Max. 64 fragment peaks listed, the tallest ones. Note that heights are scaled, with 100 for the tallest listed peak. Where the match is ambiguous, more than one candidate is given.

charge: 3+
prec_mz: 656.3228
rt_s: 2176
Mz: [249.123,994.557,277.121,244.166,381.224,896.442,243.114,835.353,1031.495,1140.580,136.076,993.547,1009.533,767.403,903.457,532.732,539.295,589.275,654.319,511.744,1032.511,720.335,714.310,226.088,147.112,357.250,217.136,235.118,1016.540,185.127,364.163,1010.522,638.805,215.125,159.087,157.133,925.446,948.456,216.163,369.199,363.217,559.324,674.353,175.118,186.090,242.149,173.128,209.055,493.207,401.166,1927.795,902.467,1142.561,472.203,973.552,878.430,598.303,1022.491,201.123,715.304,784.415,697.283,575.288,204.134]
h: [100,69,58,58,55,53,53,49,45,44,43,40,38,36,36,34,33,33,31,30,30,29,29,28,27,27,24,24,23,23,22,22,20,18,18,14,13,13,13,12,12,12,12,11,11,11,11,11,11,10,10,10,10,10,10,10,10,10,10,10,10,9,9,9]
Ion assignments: 147.11 = y1 +K, 381.22 = y3 +PH, 539.30 = y5 +GT, 654.32 = y6 +D, 767.40 = y7 +L, 896.44 = y8 +E, 1009.53 = y9 +L, 1140.58 = y10 +M, 714.31 = b7, 878.43 = y8-18, 697.28 = b7-17, 401.17 = internal ADVD
Top hit: NQADVDAIMLELDGTPHK, 99%
PTMs: none; Explained intensity: 23%; Bonds covered: 9 of 17; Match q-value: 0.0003; From protein: phosphopyruvate hydratase (GSMUA_232370.1, A0A804KJD1); Protein positions: 131-148; Precursor neutral mass: 1965.947 Da; Stretches of unproven order: N1-A7, G14-T15, P16-H17

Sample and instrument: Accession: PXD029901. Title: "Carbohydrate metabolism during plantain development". The sample material stems from Musa AAB Group. Recorded for this sample: material: fruit pulp; extract: phenol extraction, ammonium acetate precipitation, tryptic digest. Digestion of the proteins employed trypsin. MS/MS acquired on Q Exactive.